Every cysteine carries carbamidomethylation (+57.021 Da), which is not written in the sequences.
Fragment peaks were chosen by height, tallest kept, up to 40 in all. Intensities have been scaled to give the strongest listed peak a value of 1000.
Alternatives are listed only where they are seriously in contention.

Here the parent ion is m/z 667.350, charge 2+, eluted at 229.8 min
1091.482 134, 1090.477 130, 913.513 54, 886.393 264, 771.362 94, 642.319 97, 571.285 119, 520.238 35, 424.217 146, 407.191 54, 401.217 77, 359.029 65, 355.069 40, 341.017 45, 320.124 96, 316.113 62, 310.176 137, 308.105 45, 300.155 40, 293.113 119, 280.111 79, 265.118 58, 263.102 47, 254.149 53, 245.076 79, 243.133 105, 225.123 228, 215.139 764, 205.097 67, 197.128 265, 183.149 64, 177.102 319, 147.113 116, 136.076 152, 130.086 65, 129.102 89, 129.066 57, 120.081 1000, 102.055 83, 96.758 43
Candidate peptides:
  CFLSLEAPIQR, probability 0.60
  none of these, probability 0.40
Observed mass: 1332.685 Da
Peak annotations:
y8: 913.51
b2: 308.11
a2: 280.11
Imm-E: 102.06
Imm-F: 120.08
Probably co-isolated: ELGFDEAFNYK, charge 2, m/z 666.81; its peaks: y1 147.11, b2 243.13, b3 300.16, y2 310.18, y3 424.22, y4 571.29, y6 771.36, y7 886.39, y9 1090.48

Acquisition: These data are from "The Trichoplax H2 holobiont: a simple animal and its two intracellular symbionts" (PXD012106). In terms of species, the sample is from Trichoplax sp. H2. FASP digestion of pooled Trichoplax (10 or 30 animals), 0.8-3 ug peptide, nanoLC 75 cm C18 column with 460 min gradient, Q Exactive Plus. Experimental condition: material: whole animals. Digest: trypsin. The fragments were produced by HCD.